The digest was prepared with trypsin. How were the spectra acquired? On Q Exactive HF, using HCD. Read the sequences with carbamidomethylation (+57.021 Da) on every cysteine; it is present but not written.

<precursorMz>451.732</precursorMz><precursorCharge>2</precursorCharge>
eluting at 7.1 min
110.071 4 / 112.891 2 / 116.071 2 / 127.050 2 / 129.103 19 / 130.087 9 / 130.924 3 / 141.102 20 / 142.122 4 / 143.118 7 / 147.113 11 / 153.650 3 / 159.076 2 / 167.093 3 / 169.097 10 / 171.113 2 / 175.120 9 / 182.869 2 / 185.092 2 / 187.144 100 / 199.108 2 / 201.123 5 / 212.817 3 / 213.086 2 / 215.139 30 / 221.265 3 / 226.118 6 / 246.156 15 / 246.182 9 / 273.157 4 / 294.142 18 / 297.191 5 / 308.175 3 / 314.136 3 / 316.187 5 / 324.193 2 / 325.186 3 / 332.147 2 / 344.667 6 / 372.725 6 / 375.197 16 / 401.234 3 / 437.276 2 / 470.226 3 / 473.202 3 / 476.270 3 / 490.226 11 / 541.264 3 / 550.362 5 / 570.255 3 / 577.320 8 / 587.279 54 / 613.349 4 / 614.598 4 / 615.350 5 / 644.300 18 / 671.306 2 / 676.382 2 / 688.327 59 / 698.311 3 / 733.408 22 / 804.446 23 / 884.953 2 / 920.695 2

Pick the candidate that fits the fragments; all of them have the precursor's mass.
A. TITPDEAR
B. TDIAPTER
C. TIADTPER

A. Matched b and y ions per candidate: 10 for A, 1 for B and 4 for C.

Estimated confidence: 0.99
Peak assignments:
175.120: y1+
246.156: y2+
375.197: y3+
490.226: y4+
587.279: y5+
294.142: y5++
688.327: y6+
344.667: y6++
215.139: b2+
316.187: b3+
473.202: y4-NH3+
570.255: y5-NH3+
671.306: y6-NH3+
187.144: a2+
171.113: int(TP-CO)
185.092: int(PD-CO)
199.108: int(TP)
213.086: int(PD)
314.136: int(TPD)